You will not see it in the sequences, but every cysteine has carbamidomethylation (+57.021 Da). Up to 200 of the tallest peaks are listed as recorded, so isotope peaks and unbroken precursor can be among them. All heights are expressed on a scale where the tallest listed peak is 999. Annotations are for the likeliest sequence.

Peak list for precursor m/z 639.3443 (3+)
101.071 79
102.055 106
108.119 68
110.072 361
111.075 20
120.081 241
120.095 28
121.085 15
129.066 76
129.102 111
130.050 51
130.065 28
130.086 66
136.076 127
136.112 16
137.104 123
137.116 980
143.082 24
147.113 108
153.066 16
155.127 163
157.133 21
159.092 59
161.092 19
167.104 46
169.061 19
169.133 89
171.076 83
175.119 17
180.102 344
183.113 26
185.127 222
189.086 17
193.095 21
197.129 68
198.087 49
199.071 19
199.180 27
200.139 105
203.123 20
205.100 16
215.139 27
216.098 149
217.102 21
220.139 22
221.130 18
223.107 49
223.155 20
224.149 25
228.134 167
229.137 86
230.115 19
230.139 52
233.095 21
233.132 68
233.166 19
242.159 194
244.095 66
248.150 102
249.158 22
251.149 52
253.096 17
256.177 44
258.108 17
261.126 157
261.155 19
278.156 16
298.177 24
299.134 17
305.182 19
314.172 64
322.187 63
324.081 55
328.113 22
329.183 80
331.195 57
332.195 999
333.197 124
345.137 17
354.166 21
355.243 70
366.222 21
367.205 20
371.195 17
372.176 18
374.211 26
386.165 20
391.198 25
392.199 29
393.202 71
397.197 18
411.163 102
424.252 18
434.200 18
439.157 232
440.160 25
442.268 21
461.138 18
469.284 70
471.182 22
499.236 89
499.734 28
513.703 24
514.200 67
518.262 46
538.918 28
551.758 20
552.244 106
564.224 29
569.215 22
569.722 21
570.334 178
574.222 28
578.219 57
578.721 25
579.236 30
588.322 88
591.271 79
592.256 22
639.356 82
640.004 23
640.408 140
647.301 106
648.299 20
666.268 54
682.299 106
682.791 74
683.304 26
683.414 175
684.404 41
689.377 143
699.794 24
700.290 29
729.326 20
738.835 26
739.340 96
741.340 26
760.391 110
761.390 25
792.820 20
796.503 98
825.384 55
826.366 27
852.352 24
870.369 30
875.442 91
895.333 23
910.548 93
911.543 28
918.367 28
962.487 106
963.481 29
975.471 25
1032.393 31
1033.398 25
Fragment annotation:
- 155.127: y1
- 242.159: y2
- 355.243: y3
- 469.284: y4
- 570.334: y5
- 683.414: y6
- 796.503: y7
- 910.548: y8
- 397.197: b3
- 741.340: b6
- 870.369: b7
- 137.116: y1-18
- 224.149: y2-18
- 248.150: b2-18
- 551.758: b9-18^2
- 102.055: immonium E
- 911.543: y8 M+1
Proposed sequence: K[Label:13C(6)15N(2)]EMTNEEK[Label:13C(6)15N(2)]NIITNLSK[Label:13C(6)15N(2)] - good
Molecular formula: C61[13C]18H138N16[15N]6O29S; Calculated monoisotopic mass: 1915.0147 Da; Explained intensity: 22%; Backbone bonds with an ion: 11 of 15; Species: Homo sapiens

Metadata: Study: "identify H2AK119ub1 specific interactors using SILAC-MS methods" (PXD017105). Organism of origin: Homo sapiens. The study seeks nuclear proteins that bind specifically to nucleosomes carrying H2A lysine 119 monoubiquitination. Immobilised unmodified H2A or H2AK119ub1 mononucleosomes were incubated with SILAC light or heavy 293T nuclear extracts, and the pull-downs were combined and analysed in forward and label-swapped reverse experiments, each in duplicate. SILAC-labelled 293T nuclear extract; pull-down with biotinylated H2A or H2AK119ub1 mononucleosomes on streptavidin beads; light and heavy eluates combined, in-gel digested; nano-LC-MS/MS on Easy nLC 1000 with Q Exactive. Experimental condition: strain: HEK293T; material: nuclear extract pull-down; extract: mononucleosome pull-down, in-gel digest; bait: H2AK119ub1 mononucleosome and unmodified H2A mononucleosome mixed. Proteolysis was carried out with trypsin. For these measurements the instrument was Q Exactive and fragmentation was done by HCD.